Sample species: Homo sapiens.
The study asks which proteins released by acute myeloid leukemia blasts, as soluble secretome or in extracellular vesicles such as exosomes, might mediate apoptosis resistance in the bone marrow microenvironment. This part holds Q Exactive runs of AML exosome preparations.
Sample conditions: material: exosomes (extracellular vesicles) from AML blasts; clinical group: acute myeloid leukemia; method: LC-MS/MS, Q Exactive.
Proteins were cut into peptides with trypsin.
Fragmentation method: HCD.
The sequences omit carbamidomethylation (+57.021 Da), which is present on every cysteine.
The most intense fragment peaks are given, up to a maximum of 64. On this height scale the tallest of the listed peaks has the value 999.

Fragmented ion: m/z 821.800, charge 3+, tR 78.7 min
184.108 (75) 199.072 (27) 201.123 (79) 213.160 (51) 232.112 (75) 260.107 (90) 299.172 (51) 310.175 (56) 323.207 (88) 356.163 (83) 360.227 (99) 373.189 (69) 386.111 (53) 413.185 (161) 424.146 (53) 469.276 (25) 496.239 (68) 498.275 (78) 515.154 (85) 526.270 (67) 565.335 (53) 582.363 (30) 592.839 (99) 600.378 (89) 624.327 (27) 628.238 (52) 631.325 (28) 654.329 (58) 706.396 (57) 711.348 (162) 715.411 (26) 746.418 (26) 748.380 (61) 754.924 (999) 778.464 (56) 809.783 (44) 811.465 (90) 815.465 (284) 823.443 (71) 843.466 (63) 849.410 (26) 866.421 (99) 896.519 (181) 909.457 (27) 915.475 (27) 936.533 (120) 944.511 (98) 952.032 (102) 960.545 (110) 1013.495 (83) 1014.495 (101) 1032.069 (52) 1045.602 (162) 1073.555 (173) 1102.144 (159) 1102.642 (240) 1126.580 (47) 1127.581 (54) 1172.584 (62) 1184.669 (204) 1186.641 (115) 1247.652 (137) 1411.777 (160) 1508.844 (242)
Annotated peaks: y5 at 600.378, y6 at 715.411, y7 at 843.466, y8 at 944.511, y9 at 1073.555, y10 at 1186.641, y12 at 1411.777, y12++ at 706.396, y13 at 1508.844, y13++ at 754.924, y14++ at 811.465, y16++ at 896.519, y17++ at 960.545, y19++ at 1045.602, y20++ at 1102.144, b2 at 260.107, b3 at 373.189, y13-NH3++ at 746.418, y17-NH3++ at 952.032, b3-NH3 at 356.163, b4-NH3 at 413.185, b5-NH3 at 526.270, b6-NH3 at 654.329, b7-NH3 at 711.348, b8-H2O at 823.443, b9-H2O at 936.533, a2 at 232.112, precursor-H2O+++ at 815.465, GLQ internal at 299.172, PPK internal at 323.207, PPKIE internal at 565.335, y20++ isotope at 1102.642
Assignment: QMLGLQGLLPPKIETQDIQALR at M+1
Estimated confidence: strong, 90%
Modified residues: none | Formula: C109H188N30O32S | Calculated monoisotopic mass: 2461.3727 Da | Source protein: NAD-dependent malic enzyme, mitochondrial (ME2, P23368) | Measured neutral mass: 2462.378 Da (M+1 peak)